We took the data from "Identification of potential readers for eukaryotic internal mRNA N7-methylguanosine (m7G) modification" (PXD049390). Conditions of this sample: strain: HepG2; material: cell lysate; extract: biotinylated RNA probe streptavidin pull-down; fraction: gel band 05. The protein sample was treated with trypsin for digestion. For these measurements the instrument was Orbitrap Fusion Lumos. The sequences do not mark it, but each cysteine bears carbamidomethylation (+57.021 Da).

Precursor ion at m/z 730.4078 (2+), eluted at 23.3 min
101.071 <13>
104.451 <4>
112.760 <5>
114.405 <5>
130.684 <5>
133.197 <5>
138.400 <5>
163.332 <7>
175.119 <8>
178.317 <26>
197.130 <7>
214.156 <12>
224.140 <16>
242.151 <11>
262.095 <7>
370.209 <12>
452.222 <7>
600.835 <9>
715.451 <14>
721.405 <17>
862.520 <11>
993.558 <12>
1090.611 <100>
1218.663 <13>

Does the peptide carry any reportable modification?
No.

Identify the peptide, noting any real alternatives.
QLQPMFTLQVVR
Conf.: high
Next best: -

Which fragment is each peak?
m/z 175.119: y1
m/z 715.451: y6
m/z 862.520: y7
m/z 993.558: y8
m/z 1090.611: y9
m/z 1218.663: y10
m/z 242.151: b2
m/z 370.209: b3
m/z 600.835: y10-H2O++
m/z 224.140: b2-H2O
m/z 101.071: a1
m/z 214.156: a2
m/z 721.405: p-H2O++

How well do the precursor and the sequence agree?
The m/z calculates to 730.4081, so the error is -0.5 ppm.

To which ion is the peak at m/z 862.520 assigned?
Peak m/z 862.520 -> y7: the last 7 residues (FTLQVVR), charge 1+.

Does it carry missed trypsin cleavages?
No, none.

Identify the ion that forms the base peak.
At m/z 1090.611 the ion is y9, which denotes the last 9 residues (PMFTLQVVR), charge 1+.